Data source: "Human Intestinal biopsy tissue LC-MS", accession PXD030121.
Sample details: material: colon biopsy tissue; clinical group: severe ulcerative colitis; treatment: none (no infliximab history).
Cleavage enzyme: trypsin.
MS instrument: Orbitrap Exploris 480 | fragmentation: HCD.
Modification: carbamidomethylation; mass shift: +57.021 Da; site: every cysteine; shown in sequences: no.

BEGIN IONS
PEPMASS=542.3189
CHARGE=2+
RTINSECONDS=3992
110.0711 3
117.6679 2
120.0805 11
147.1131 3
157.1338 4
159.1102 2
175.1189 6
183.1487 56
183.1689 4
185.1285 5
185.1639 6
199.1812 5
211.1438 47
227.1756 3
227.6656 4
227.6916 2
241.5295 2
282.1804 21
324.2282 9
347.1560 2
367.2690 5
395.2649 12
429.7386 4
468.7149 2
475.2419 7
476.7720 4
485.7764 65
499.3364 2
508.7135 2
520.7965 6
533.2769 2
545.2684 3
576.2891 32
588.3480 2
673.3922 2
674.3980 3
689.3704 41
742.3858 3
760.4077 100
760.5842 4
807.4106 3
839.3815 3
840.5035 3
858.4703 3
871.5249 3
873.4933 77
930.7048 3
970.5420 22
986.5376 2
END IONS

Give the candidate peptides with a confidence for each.
LPLALTNWR
Assignment confidence: near certain

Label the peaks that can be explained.
y1 (175.1189), y3 (475.2419), y4 (576.2891), y5 (689.3704), y6 (760.4077), y7 (873.4933), y8 (970.5420), y8^2+ (485.7764), b2 (211.1438), b3 (324.2282), b4 (395.2649), y8-H2O^2+ (476.7720), a2 (183.1487), a4 (367.2690), internal LA-CO (157.1338), internal LA (185.1285), internal PLA (282.1804)